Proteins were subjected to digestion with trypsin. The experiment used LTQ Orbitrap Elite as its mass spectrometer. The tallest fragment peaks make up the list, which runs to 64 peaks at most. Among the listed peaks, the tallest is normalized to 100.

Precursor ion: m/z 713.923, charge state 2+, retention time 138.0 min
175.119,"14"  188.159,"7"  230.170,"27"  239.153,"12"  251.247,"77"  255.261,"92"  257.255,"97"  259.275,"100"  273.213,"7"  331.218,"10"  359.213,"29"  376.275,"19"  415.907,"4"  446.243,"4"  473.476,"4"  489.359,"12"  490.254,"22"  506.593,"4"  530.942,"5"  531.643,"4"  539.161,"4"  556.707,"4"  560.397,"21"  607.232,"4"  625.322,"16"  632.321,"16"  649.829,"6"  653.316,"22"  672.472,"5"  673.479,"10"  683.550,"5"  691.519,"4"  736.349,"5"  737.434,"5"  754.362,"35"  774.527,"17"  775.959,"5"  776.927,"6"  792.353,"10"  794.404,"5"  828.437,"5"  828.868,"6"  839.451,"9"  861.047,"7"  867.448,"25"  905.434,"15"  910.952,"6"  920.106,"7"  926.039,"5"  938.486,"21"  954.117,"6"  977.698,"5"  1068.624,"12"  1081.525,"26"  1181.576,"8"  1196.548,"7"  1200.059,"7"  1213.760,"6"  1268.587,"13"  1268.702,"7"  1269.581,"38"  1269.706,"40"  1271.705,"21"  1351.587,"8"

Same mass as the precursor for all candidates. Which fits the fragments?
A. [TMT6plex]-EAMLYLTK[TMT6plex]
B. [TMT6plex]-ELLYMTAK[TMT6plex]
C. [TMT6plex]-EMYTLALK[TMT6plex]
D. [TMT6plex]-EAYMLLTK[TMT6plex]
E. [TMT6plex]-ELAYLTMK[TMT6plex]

Option C: [TMT6plex]-EMYTLALK[TMT6plex]. b and y ions with a match: 3 for A, 3 for B, 12 for C, 3 for D and 3 for E.

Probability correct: 99%
Identified fragments: b4 (754.36), b1 (359.21), tag ion (230.17), b5 (867.45), b3 (653.32), b2 (490.25), b6 (938.49), y3 (560.40), y1 (376.28), y5 (774.53), a3 (625.32), y2 (489.36), y7 (1068.62), a1 (331.22), y4 (673.48), a5 (839.45), b4-H2O (736.35)